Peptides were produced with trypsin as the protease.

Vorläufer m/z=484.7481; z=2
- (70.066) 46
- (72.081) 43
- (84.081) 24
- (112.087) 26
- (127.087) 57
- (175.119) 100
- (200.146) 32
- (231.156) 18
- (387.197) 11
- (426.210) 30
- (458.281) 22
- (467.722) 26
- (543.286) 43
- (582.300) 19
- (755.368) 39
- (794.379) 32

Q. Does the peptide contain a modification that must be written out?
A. Yes, record carbamidomethylation on the N-terminus.

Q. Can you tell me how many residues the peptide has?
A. The peptide has 8 residues.

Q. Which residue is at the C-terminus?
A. Arginine (R).

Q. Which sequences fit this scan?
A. [Carbamidomethyl]-RPDGVPDR
Conf.: highly likely, 90%
Other possibilities: n/a

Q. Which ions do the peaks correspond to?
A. y1 (175.119), y3 (387.197), y5 (543.286), y7 (755.368), b3 (426.210), b5 (582.300), b7 (794.379), P immonium (70.066), V immonium (72.081), R-NH3 immonium (112.087)

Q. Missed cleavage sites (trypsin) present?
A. No, none.

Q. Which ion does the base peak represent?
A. Ion: y1. m/z: 175.119. Corresponds to the last residue (R), charge 1+.